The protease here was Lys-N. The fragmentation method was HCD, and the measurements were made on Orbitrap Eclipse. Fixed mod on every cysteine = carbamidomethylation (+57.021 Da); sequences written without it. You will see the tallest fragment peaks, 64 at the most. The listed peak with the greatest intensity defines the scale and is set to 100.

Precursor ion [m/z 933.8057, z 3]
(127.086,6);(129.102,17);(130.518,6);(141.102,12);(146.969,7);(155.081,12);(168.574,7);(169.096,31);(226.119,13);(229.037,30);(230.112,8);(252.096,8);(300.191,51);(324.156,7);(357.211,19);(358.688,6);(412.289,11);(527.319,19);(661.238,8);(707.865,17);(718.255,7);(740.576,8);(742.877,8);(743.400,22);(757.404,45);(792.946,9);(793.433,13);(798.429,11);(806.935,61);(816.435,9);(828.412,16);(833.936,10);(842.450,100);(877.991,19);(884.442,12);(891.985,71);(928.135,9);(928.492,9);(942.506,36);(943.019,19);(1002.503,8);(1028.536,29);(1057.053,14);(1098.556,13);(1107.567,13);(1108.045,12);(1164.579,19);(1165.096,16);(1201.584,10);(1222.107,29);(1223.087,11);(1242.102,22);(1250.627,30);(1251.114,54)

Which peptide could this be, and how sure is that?
KGIIDSTTGEQRQVVAVTGDGTNDGPAL
Assignment confidence: firm

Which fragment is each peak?
int. GP-CO	127.086
b3-H2O++	141.102
int. GP	155.081
b2-NH3	169.096
int. GPA	226.119
y3	300.191
y4	357.211
b4	412.289
b5	527.319
b13++	707.865
b14++	757.404
b8-H2O	798.429
b15++	806.935
b8	816.435
b16-NH3++	833.936
b16++	842.450
b17++	891.985
parent-NH3+++	928.135
b18++	942.506
b10	1002.503
b20++	1028.536
b21++	1057.053
b22-H2O++	1098.556
b22++	1107.567
b23++	1164.579
b24++	1222.107
b25-NH3++	1242.102
b25++	1250.627
y25++	1251.114

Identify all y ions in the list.
y3, y4 and y25.

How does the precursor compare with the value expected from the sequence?
Against the calculated m/z of 933.8088, the error is -3.3 ppm.

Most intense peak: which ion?
Ion: b16++. m/z: 842.450. Corresponds to the first 16 residues (KGIIDSTTGEQRQVVA), charge 2+.

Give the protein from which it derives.
Plasma membrane calcium-transporting ATPase 3 (ATP2B3, Q16720), residues 775 to 802.